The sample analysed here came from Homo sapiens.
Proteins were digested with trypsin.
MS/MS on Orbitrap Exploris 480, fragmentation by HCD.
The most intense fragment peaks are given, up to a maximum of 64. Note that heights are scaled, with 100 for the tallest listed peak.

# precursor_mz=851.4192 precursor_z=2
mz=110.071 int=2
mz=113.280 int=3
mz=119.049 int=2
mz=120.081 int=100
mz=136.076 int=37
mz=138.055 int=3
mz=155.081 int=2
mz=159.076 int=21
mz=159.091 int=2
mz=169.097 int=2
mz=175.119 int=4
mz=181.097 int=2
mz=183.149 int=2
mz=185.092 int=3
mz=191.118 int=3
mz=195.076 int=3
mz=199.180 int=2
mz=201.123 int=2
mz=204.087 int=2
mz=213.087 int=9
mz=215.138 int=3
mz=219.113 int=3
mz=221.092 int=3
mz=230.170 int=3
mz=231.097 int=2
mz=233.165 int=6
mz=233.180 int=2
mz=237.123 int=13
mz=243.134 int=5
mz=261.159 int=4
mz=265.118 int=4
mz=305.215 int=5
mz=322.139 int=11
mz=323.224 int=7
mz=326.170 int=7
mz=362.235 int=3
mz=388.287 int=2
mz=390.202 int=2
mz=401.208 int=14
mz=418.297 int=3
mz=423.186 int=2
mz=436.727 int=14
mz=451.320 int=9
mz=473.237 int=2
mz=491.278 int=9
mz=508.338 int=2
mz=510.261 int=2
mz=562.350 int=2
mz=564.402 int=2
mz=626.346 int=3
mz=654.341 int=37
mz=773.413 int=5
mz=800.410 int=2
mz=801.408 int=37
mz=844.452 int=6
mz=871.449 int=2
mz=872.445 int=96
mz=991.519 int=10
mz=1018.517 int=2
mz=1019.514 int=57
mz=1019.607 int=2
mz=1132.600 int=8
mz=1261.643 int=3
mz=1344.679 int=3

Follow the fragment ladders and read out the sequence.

Precursor (2+) at m/z 851.4192: neutral mass 1700.824 Da.

b series from the N-terminal end, starting value H+ (1.007):
b1 362.235: +361.228 = G with the terminal +304.21
b2 491.278: +129.043 = E
b3 654.341: +163.063 = Y
b4 801.408: +147.067 = F
b5 872.445: +71.037 = A
b6 1019.514: +147.069 = F
b7 1132.600: +113.086 = L/I
b8 1261.643: +129.043 = E
From the last b ion up to MH+ less water: 422.18 = a gap (residues unknown)

From these steps alone: [TMTpro]-GEYFAFLE[422.18]. Read L as L or I.

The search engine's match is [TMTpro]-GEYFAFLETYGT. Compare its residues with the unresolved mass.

422.18 = TYGT (calculated 422.180)
Whole peptide: calculated 1700.826 Da, measured 1700.824.

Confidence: almost certain
Interpreted peaks: 120.081: immonium F; 136.076: immonium Y; 159.076: y2-H2O; 191.118: int FA-CO; 213.087: int ET-H2O; 215.138: int LE-CO; 219.113: int FA; 221.092: int YG; 231.097: int ET; 233.165: int FL-CO; 237.123: int TY-CO; 243.134: int LE; 261.159: int FL; 265.118: int TY; 305.215: intact tag; 322.139: y3-H2O; 362.235: b1; 390.202: int FLE; 423.186: y4-H2O; 491.278: b2; 626.346: a3; 654.341: b3; 773.413: a4; 801.408: b4; 844.452: a5; 872.445: b5; 991.519: a6; 1019.514: b6; 1132.600: b7; 1261.643: b8; 1344.679: b9-H2O